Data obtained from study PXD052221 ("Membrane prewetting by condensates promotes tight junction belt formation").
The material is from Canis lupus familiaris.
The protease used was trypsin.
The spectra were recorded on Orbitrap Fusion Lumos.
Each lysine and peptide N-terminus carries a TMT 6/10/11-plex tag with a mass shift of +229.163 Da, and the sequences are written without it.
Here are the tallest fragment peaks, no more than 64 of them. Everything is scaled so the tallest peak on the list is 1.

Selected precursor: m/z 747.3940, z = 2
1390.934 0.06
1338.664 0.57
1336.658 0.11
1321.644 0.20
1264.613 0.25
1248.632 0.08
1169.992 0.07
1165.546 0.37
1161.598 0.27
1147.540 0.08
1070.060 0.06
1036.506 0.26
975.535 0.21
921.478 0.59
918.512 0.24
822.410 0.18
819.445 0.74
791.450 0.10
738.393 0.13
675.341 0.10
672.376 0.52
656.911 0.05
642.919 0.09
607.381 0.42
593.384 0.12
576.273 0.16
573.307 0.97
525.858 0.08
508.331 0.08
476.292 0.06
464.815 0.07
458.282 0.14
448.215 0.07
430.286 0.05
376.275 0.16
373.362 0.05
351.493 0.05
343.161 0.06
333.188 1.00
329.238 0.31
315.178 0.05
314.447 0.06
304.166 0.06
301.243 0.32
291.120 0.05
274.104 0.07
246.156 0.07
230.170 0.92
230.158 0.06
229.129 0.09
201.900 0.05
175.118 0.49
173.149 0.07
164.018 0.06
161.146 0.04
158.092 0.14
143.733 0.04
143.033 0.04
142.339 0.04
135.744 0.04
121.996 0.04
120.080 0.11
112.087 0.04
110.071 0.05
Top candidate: VEDVFVGADSAR
ID confidence: very strong, 99%
Modified residues: only the fixed ones
Elemental formula: C62[13C]4H105N16[15N]O22
Precursor mass error: +0.7 ppm
Matched intensity: 74%
Backbone bonds with an ion: 11 of 11
Fragment ions: 333.188 is y3+; 573.307 is b3+; 230.170 is whole tag; 819.445 is b5+; 921.478 is y9+; 672.376 is b4+; 175.118 is y1+; 1165.546 is y11+; 301.243 is a1+; 329.238 is b1+; 1161.598 is b9+; 1036.506 is y10+; 918.512 is b6+; 975.535 is b7+; 822.410 is y8+; 576.273 is y6+; 458.282 is b2+; 158.092 is y1-NH3+; 738.393 is p-H2O++; 120.080 is Imm-F; 675.341 is y7+; 791.450 is a5+; 229.129 is y2-NH3+; 1147.540 is y11-H2O+; 1248.632 is b10+; 246.156 is y2+; 448.215 is y4+; 274.104 is int(ADS); 343.161 is int(VGAD); 304.166 is int(FVG); 315.178 is y3-H2O+; 430.286 is a2+; 112.087 is Imm-R-NH3